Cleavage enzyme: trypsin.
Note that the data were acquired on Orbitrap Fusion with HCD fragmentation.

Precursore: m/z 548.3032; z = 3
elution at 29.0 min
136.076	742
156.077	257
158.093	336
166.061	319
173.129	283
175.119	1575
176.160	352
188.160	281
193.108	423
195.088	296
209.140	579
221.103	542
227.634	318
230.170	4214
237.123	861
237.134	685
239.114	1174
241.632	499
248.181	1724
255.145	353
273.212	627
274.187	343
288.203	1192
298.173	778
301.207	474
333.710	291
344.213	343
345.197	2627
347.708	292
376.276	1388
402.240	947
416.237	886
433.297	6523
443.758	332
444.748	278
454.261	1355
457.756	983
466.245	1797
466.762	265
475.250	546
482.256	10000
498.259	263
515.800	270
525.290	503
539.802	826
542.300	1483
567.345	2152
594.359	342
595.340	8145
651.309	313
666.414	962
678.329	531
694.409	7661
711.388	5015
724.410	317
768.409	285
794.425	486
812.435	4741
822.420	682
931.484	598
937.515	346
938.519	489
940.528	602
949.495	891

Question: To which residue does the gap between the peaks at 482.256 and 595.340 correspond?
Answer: It works out to 113.084, which fits leucine or isoleucine (L/I) (residue mass 113.084).

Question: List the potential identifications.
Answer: [TMT6plex]-DHIVHTYDGK[TMT6plex] [secure]

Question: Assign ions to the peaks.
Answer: 136.076 is Imm-Y, 209.140 is int VH-CO, 221.103 is int HT-H2O, 230.170 is tag ion, 237.134 is int VH, 239.114 is int HT, 241.632 is b(2)^2, 298.173 is b(3)^2, 345.197 is b(1), 347.708 is b(4)^2, 376.276 is y(1), 416.237 is b(5)^2, 433.297 is y(2), 454.261 is a(2), 457.756 is b(6)-H2O^2, 466.245 is y(6)-H2O^2, 466.762 is b(6)^2, 475.250 is y(6)^2, 482.256 is b(2), 542.300 is precursor-H2O^3, 567.345 is a(3), 595.340 is b(3), 666.414 is a(4), 694.409 is b(4), 711.388 is y(4), 794.425 is y(5)-H2O, 812.435 is y(5), 931.484 is y(6)-H2O, 949.495 is y(6)